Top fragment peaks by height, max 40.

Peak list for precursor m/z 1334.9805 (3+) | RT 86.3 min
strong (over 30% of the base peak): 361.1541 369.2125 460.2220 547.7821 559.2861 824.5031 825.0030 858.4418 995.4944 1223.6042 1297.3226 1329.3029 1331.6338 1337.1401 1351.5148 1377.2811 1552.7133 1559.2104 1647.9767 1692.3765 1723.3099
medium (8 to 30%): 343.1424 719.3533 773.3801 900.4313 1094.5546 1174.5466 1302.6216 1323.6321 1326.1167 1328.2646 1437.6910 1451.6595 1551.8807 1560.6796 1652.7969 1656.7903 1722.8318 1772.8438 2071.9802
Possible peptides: no peptide assigned
Neutral mass: 4001.920 Da

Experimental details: Source species: Mus musculus. For digestion, trypsin was used. Data were collected with HCD fragmentation on Q Exactive HF.